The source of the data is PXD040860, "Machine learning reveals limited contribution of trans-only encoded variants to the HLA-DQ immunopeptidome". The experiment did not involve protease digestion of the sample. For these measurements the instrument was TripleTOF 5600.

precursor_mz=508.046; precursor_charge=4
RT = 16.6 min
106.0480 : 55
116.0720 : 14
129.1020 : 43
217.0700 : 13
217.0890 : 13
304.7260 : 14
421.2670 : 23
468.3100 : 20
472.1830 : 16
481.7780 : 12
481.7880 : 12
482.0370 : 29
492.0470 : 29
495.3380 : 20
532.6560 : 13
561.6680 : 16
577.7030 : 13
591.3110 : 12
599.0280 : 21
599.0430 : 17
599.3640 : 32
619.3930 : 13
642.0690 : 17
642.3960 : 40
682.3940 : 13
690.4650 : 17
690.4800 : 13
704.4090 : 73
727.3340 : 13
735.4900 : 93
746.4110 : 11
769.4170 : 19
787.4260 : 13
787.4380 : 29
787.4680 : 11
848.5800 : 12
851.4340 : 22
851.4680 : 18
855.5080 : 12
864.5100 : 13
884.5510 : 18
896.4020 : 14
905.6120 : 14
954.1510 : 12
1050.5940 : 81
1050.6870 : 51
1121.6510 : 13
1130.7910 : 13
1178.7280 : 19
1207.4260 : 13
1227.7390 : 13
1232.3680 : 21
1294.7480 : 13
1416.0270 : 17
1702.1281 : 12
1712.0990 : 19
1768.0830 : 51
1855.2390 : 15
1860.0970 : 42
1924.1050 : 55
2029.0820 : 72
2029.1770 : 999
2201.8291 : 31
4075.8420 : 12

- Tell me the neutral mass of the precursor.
  It comes to 2028.155 Da, via (m/z − 1.00728) × 4.

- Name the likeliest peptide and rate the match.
  RRPIIVISDKM(ox)LRSLES (fairly high, 90%)

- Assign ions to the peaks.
  106.0480 (y1), 217.0890 (y2-H2O), 468.3100 (b8++), 492.0470 (p-CH4SO++++), 591.3110 (y5), 599.0280 (b15+++), 599.3640 (b15+++ 13C), 619.3930 (b5-NH3), 704.4090 (y6), 735.4900 (b6), 787.4260 (y7-CH4SO), 848.5800 (b7), 851.4340 (y7), 1178.7280 (b10), 1860.0970 (b16-CH4SO), 1924.1050 (b16), 2029.1770 (p)

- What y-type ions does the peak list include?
  y1, y5, y6 and y7.

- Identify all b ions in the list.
  b6, b7, b8, b10, b15 and b16.

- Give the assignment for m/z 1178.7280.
  That peak, m/z 1178.7280, is b10: the first 10 residues (RRPIIVISDK), charge 1+.